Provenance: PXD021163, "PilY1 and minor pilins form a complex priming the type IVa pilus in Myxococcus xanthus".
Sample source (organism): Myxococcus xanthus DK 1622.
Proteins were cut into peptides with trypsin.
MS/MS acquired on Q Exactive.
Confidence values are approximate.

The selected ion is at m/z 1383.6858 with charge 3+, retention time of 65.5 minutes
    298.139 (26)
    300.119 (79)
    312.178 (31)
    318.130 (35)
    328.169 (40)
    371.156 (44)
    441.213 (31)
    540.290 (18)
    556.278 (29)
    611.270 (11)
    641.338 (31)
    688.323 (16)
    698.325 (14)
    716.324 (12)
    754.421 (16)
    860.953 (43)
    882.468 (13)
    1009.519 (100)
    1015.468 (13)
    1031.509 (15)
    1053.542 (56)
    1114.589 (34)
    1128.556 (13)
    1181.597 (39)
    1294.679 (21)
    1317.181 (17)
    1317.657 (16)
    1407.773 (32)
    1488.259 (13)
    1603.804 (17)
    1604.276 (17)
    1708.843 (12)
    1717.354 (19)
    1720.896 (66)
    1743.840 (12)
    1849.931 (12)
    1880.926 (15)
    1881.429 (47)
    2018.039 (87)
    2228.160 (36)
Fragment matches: y2 312.178; y3 441.213; y4 540.290; y5 641.338; y6 754.421; y7 882.468; y9 1053.542; y10 1181.597; y11 1294.679; y12 1407.773; y15 1720.896; y15^2 860.953; y16 1849.931; y18 2018.039; y18^2 1009.519; y20 2228.160; y20^2 1114.589; y23^2 1317.181; y27^2 1488.259; y31^2 1717.354; y34^2 1880.926; b3 318.130; b7 716.324; y31-NH3^2 1708.843; b3-H2O 300.119; b4-H2O 371.156; b7-H2O 698.325; int(PAE) 298.139; int(PMV) 328.169; int(PMVLD) 556.278; int(PAEPTD) 611.270; y34^2 isotope 1881.429
Call: SETAPMVLDTEGTAIFEEPIPAEPTDLLQGNQLTVEHR 99%
PTMs: none | Mass error: +2.3 ppm | Cleavages seen: 19 of 37 | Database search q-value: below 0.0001 | Protein's organism: Myxococcus xanthus | Measured neutral mass: 4148.036 Da